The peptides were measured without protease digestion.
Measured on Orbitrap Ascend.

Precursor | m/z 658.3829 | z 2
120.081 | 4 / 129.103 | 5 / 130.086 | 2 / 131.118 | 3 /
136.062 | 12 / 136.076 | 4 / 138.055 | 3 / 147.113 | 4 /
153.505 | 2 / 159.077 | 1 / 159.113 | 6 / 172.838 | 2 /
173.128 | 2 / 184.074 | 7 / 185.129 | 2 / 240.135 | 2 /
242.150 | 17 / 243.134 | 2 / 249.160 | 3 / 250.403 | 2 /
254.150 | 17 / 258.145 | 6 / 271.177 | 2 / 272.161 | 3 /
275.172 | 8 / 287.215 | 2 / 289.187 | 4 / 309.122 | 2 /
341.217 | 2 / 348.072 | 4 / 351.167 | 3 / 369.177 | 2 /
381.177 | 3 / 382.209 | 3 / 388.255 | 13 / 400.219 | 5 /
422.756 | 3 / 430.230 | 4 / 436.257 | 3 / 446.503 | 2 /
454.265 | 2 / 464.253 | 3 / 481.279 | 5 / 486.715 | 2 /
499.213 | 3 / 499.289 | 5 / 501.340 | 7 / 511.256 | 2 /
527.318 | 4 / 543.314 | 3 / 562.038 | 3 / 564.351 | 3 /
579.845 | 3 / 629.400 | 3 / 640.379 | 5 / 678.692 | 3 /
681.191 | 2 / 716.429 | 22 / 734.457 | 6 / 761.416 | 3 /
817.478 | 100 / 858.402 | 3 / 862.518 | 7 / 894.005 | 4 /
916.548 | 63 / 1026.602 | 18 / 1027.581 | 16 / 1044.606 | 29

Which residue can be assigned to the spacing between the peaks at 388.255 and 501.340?
The gap amounts to 113.085; the matching residue is leucine or isoleucine (L/I) at residue mass 113.084.

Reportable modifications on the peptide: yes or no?
No, none to report.

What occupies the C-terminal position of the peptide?
Lysine (K)

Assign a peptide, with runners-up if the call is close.
1. GTLQVTSQILQK, almost certain, 99%

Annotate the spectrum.
129.103 -> y1-H2O; 130.086 -> y1-NH3; 147.113 -> y1; 159.077 -> b2; 242.150 -> internal LQ; 254.150 -> b3-H2O; 258.145 -> y2-NH3; 272.161 -> b3; 275.172 -> y2; 341.217 -> internal LQV; 382.209 -> b4-H2O; 388.255 -> y3; 400.219 -> b4; 430.230 -> internal TSQI; 481.279 -> b5-H2O; 499.289 -> b5; 501.340 -> y4; 629.400 -> y5; 716.429 -> y6; 817.478 -> y7; 916.548 -> y8; 1026.602 -> y9-H2O; 1027.581 -> y9-NH3; 1044.606 -> y9

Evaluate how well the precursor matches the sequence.
The computed m/z is 658.3826; the error is therefore +0.4 ppm.

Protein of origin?
Hepatoma-derived growth factor-related protein 2 (HDGFL2, Q7Z4V5), residues 504 to 515.